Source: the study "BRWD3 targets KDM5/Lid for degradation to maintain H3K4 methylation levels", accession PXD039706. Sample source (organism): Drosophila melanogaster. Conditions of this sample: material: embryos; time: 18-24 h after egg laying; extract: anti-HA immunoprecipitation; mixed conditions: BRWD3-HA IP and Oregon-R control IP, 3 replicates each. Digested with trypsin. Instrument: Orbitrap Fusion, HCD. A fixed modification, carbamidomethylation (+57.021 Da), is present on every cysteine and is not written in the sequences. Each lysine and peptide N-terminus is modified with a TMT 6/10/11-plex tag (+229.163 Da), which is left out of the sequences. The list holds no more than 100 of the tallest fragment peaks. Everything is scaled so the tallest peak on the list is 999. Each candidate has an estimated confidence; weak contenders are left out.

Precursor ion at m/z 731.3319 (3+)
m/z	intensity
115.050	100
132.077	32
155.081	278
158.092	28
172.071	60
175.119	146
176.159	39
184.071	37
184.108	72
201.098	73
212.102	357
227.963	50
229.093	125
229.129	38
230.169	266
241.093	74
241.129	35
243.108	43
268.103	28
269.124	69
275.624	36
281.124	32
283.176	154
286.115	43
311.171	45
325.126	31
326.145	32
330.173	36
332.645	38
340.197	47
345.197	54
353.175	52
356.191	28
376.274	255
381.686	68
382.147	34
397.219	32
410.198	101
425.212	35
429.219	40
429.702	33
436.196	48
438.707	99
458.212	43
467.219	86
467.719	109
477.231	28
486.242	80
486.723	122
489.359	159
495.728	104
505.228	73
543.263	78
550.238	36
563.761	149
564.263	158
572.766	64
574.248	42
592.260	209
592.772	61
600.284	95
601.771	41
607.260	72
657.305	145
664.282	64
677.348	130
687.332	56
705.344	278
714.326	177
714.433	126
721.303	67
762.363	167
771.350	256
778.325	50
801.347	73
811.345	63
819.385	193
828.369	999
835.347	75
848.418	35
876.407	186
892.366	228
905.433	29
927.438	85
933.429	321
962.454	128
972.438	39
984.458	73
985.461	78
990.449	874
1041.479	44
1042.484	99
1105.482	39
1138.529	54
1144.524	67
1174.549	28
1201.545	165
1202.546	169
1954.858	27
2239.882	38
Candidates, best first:
1. DCSLGGGGGPGGVGGGGGGGGGGM[+15.9949]R (prob. 99%)
Formula: C81[13C]4H139N30[15N]O33S2; Calculated monoisotopic mass: 2190.9698 Da; Mass error: +1.9 ppm; Matched intensity: 69%; Bond coverage: 21 of 24; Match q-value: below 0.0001; From protein: CCHC-type zinc finger nucleic acid binding protein (CNBP, Q8T8R1); Species: Drosophila melanogaster
Explained peaks:
- 175.12: y1 +R
- 436.20: y4 +GGM[+15.9949]
- 550.24: y6 +GG
- 275.62: y6++
- 607.26: y7 +G
- 664.28: y8 +G
- 332.65: y8++
- 721.30: y9 +G
- 778.33: y10 +G
- 835.35: y11 +G
- 892.37: y12 +G
- 1105.48: y15 +GGV
- 601.77: y16++ +P
- 345.20: b1 +D
- 505.23: b2 +C
- 592.26: b3 +S
- 705.34: b4 +L
- 762.36: b5 +G
- 819.39: b6 +G
- 876.41: b7 +G
- 933.43: b8 +G
- 990.45: b9 +G
- 1144.52: b11 +PG
- 1201.55: b12 +G
- 158.09: y1-NH3
- 429.22: y5-CH4SO
- 486.24: y6-CH4SO
- 543.26: y7-CH4SO
- 600.28: y8-CH4SO
- 657.31: y9-CH4SO
- 714.33: y10-CH4SO
- 771.35: y11-CH4SO
- 828.37: y12-CH4SO
- 927.44: y13-CH4SO
- 984.46: y14-CH4SO
- 1041.48: y15-CH4SO
- 1138.53: y16-CH4SO
- 574.25: b3-H2O
- 687.33: b4-H2O
- 972.44: b9-H2O
- 477.23: a2
- 564.26: a3
- 677.35: a4
- 848.42: a7
- 905.43: a8
- 962.45: a9
- 172.07: internal GGG
- 212.10: internal GGP
- 229.09: internal GGGG
- 269.12: internal GGGP
- 311.17: internal PGGV
- 425.21: internal PGGVGG
- 230.17: cleaved tag
- 985.46: y14-CH4SO 13C
- 1202.55: b12 13C